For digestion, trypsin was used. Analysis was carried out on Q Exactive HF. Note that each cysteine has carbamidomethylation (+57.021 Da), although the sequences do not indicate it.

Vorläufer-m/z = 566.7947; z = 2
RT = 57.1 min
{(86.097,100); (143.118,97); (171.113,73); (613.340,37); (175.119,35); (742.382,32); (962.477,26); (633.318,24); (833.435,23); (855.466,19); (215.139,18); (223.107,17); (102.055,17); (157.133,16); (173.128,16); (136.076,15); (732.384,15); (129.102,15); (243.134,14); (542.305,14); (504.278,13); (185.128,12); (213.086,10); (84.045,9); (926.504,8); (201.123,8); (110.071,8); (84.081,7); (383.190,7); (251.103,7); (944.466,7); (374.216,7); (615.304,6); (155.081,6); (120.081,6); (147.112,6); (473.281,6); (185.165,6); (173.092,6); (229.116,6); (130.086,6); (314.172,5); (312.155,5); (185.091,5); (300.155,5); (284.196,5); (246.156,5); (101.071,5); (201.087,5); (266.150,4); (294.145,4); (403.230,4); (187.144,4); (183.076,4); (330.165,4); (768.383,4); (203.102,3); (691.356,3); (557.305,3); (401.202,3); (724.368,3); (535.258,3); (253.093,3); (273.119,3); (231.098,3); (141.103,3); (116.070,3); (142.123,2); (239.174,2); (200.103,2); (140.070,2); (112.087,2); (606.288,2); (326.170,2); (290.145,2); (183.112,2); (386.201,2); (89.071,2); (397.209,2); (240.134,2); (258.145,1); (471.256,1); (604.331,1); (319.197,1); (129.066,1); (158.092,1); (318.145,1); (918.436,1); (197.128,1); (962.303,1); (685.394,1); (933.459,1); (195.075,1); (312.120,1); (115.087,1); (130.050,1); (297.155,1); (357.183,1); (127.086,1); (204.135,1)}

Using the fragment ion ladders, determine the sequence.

Charge 2+ and m/z 566.7947 put the neutral mass of the precursor at 1131.575 Da.

Take water plus a proton (19.018) as the start and read the y series from the C-terminus:
y1 175.119: +156.101 = R
y2 290.145: +115.026 = D
y3 403.230: +113.085 = L/I
y4 504.278: +101.048 = T
y5 633.318: +129.040 = E
y6 732.384: +99.066 = V
y7 833.435: +101.051 = T
y8 962.477: +129.042 = E
Delta (MH+ - last y): 170.11 = perhaps A + V, or G + L/I (order unknown)

For the b series, read from the N-terminus and start from a proton (1.007):
b2 171.113: +170.106 = perhaps A + V, or G + L/I (order unknown)
b3 300.155: +129.042 = E
b4 401.202: +101.047 = T

Result: [gap 170.106]ETVETLDR, incomplete where a mass is shown. Read L as L or I.

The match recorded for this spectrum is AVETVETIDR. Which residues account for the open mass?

Gap 170.106 -> AV (170.106)
Calculated mass 1131.577 Da; observed 1131.575 Da.

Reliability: 99%
Labelled peaks: 84.045 -> imm(E-H2O), 86.097 -> imm(L/I), 102.055 -> imm(E), 112.087 -> imm(R-NH3), 143.118 -> a2, 158.092 -> y1-NH3, 171.113 -> b2, 173.128 -> internal TV-CO, 175.119 -> y1, 183.112 -> internal TV-H2O, 187.144 -> internal TI-CO, 197.128 -> internal TI-H2O, 201.123 -> internal TV, 203.102 -> internal ET-CO, 213.086 -> internal ET-H2O, 215.139 -> internal TI, 229.116 -> internal VE, 231.098 -> internal ET, 273.119 -> y2-NH3, 290.145 -> y2, 300.155 -> b3, 312.155 -> internal VET-H2O, 330.165 -> internal VET, 383.190 -> b4-H2O, 386.201 -> y3-NH3, 401.202 -> b4, 403.230 -> y3, 504.278 -> y4, 615.304 -> y5-H2O, 633.318 -> y5, 732.384 -> y6, 833.435 -> y7, 944.466 -> y8-H2O, 962.477 -> y8